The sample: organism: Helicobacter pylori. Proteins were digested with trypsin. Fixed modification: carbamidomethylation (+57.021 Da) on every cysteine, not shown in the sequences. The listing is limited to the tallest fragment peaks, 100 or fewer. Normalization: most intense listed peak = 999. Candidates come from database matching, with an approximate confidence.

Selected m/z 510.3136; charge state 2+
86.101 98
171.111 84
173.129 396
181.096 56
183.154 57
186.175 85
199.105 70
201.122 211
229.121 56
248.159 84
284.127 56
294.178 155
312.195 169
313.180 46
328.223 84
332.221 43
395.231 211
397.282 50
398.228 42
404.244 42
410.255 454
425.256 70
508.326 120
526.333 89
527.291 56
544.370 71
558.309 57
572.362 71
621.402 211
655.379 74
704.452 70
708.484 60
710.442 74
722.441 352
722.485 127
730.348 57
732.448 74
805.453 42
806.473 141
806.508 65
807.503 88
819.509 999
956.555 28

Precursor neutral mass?
From (m/z − 1.00728) × 2 we get 1018.613 Da.

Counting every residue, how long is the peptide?
9 residues.

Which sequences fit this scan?
- SIPTLLFTK (99%)

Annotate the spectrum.
mz,ion
173.129,a2
201.122,b2
248.159,y2
312.195,internal-IPT
328.223,internal-TLL
395.231,y3
410.255,y7^2
621.402,y5
722.441,y6
819.509,y7

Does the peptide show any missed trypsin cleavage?
Zero.

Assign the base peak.
What appears at m/z 819.509 is y7, namely the last 7 residues (PTLLFTK), charge 1+.

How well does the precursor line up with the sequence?
The m/z calculates to 510.3104, so the error is +6.2 ppm.

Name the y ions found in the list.
y2, y3, y5, y6 and y7.